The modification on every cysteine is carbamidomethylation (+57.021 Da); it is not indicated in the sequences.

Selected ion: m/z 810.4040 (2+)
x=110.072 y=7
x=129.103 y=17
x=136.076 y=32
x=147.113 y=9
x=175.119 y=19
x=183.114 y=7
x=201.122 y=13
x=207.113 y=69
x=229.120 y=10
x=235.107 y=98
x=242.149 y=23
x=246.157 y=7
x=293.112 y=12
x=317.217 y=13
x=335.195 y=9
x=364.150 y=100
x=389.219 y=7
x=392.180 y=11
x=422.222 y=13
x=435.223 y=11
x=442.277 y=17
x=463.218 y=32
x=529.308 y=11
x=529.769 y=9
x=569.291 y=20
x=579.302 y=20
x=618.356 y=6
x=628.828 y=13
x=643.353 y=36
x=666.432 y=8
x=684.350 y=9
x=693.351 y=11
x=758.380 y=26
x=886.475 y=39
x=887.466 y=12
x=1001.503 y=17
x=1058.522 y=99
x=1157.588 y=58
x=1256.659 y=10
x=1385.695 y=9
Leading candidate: AYEVVGDKDNSPVAR
Estimated confidence: 99%
Other contenders: nothing close
Error: -1.0 ppm; Cleavages seen: 12 of 14; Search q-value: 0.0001; Order not fixed by the main ion series: A1-Y2, P12-V13
Peak identities: 175.119 is y1 | 246.157 is y2 | 442.277 is y4 | 529.308 is y5 | 643.353 is y6 | 758.380 is y7 | 886.475 is y8 | 1001.503 is y9 | 1058.522 is y10 | 529.769 is y10(2+) | 1157.588 is y11 | 579.302 is y11(2+) | 1256.659 is y12 | 628.828 is y12(2+) | 1385.695 is y13 | 693.351 is y13(2+) | 235.107 is b2 | 364.150 is b3 | 463.218 is b4 | 435.223 is y8-NH3(2+) | 684.350 is y13-H2O(2+) | 207.113 is a2 | 201.122 is internal EV-CO | 229.120 is internal EV | 293.112 is internal YE | 392.180 is internal YEV | 136.076 is imm. Y

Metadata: Sample origin: Neurospora crassa. Protein cleavage by trypsin. Instrument = Q Exactive.